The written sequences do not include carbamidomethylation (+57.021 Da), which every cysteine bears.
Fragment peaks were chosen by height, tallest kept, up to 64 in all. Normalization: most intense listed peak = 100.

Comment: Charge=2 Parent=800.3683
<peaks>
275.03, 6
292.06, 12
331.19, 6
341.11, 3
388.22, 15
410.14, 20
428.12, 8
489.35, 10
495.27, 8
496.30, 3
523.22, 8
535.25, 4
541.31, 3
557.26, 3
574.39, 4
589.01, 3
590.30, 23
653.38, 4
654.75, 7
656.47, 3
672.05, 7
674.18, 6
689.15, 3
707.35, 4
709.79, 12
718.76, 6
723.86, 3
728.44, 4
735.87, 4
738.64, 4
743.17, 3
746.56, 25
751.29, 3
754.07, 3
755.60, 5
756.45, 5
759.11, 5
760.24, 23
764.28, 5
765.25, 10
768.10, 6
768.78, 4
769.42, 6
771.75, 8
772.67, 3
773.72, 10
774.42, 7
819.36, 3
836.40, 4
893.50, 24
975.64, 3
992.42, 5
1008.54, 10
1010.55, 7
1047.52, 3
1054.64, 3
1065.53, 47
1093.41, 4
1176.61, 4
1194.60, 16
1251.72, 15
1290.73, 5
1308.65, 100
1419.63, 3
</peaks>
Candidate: YQGGEGDFK[+27.9949]TTGPSK
Chance of being right: 0.90
Other contenders: none
PTMs: formylation on K9
Calculated mass: 1598.7213 Da
Bonds covered: 9 of 14
Precursor neutral mass: 1598.722 Da
Residues whose order the peaks leave open: Y1-Q2, T11-K15
Explained peaks: 489.35 -> y5 | 590.30 -> y6 | 746.56 -> y7 | 893.50 -> y8 | 1008.54 -> y9 | 1065.53 -> y10 | 1194.60 -> y11 | 1251.72 -> y12 | 1308.65 -> y13 | 292.06 -> b2 | 535.25 -> b5 | 707.35 -> b7 | 1010.55 -> b9 | 728.44 -> y7-18 | 1047.52 -> y10-18 | 1176.61 -> y11-18 | 1290.73 -> y13-18 | 1419.63 -> y14-17 | 709.79 -> y14-18^2 | 574.39 -> b6-18 | 836.40 -> b8-18 | 992.42 -> b9-18 | 1093.41 -> b10-18 | 388.22 -> y4 or b4-18

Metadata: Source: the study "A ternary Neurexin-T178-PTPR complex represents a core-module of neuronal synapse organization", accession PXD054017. Species listed for the study: Mus musculus and Rattus norvegicus. The sample: material: brain membrane fraction; treatment: affinity purification with anti-NRX1-3; method: Orbitrap Elite, CID top10. Peptides were produced with trypsin as the protease. Fragmentation technique: CID. Fragment m/z values are accurate only to about 0.5.